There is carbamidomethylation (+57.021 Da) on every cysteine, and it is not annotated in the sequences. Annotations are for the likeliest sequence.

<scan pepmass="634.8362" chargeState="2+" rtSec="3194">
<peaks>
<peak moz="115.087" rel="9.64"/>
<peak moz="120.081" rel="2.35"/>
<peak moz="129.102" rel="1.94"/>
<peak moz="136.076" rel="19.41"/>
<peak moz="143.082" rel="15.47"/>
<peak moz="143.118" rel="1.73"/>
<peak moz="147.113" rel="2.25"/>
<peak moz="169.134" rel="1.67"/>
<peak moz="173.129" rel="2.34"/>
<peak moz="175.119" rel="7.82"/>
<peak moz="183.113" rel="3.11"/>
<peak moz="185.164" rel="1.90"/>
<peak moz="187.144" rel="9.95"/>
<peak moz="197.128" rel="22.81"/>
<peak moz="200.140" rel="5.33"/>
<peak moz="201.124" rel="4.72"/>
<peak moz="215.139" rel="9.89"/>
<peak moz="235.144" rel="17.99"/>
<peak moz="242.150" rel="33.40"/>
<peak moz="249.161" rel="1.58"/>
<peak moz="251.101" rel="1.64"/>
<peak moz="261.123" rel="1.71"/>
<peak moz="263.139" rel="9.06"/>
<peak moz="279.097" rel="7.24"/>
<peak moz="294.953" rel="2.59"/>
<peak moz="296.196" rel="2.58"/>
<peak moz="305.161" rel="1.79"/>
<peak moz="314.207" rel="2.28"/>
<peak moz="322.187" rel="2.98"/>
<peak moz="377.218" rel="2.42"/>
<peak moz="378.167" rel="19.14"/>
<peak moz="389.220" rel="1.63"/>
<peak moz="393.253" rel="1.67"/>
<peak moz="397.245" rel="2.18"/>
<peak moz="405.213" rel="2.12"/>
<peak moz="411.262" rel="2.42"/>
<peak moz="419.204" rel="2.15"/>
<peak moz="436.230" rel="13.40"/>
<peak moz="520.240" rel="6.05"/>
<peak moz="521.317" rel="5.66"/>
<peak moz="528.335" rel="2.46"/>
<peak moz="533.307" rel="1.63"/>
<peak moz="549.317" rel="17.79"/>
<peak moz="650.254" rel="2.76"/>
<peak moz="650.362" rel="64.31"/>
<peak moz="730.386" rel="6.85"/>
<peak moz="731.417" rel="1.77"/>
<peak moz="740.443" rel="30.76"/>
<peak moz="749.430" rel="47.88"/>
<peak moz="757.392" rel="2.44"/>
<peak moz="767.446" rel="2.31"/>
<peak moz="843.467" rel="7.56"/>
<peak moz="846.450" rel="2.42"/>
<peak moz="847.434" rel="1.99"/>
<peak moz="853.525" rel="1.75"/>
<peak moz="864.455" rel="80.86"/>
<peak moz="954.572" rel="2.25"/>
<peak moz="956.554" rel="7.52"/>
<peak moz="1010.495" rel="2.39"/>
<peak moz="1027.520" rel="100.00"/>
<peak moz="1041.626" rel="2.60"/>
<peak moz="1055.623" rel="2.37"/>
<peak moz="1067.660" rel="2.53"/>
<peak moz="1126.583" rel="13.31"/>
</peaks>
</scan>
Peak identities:
- y8, 1027.52
- y7, 864.46
- y5, 650.36
- y6, 749.43
- b3, 242.15
- TL-H2O internal, 197.13
- imm. Y, 136.08
- VYD internal, 378.17
- VY-CO internal, 235.14
- y4, 549.32
- b2, 143.08
- y3, 436.23
- y9, 1126.58
- TL-CO internal, 187.14
- TL internal, 215.14
- a2, 115.09
- VY internal, 263.14
- y1, 175.12
- YD internal, 279.10
- b5, 520.24
- VT internal, 201.12
- VT-H2O internal, 183.11
- y2, 322.19
- VTL-H2O internal, 296.20
- a4, 377.22
- y7-H2O, 846.45
- y8-NH3, 1010.50
- imm. F, 120.08
- VT-CO internal, 173.13
- VTL internal, 314.21
- y3-NH3, 419.20
- b4, 405.21
- y7-NH3, 847.43
- y2-NH3, 305.16
- y6-H2O, 731.42
- YD-CO internal, 251.10
Interpretation: AAVYDVTLNFR
Match confidence: near certain, 99%
Mods: none
Source protein: 1-acyl-sn-glycerol-3-phosphate acyltransferase gamma (AGPAT3, Q9NRZ7)
Location: 223-233
Precursor neutral mass: 1267.658 Da
Order not fixed by the main ion series: none

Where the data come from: The sample material stems from Homo sapiens. Fragmentation by HCD.